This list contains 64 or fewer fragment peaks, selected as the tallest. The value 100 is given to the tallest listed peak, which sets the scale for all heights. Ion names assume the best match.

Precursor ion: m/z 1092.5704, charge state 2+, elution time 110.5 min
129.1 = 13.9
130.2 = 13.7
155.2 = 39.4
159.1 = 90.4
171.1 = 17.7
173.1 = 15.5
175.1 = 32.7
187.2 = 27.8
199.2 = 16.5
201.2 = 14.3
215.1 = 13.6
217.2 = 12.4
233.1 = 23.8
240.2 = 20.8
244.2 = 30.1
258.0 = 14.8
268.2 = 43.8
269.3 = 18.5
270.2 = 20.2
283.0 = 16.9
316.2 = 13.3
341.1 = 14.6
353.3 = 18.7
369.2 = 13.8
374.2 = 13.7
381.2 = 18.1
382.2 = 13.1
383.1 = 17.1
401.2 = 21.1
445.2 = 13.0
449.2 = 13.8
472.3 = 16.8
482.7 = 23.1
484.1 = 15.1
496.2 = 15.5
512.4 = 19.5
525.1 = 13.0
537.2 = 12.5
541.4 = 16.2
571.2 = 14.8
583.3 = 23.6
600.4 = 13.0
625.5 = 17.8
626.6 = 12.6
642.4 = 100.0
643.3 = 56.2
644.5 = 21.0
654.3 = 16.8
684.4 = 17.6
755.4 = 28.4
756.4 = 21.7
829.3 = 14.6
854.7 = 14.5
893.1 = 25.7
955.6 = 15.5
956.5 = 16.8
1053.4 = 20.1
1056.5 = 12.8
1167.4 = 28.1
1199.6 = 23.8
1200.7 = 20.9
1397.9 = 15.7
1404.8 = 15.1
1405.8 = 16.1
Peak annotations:
175.1 → y1
642.4 → y5
755.4 → y6
955.6 → y8
1199.6 → y10
600.4 → y10 2+
215.1 → b2
401.2 → b3
383.1 → b3-H2O
537.2 → b5-H2O
187.2 → a2
159.1 → imm(W)
1200.7 → y10 13C
Best match: DVWPGILGFEDTVIPQLER (90%)
PTMs: none
Mass error: -0.0 ppm
Intensity explained: 30%
Cleavages seen: 7 of 18
Residues the ladder does not order: D1-V2, P4-F9, E10-D11, T12-V13, P15-E18

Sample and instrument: Sample origin: Mycolicibacterium smegmatis. Protease: trypsin. Instrument used: Orbitrap Fusion. The fragment scans are low resolution (about ±0.5 m/z).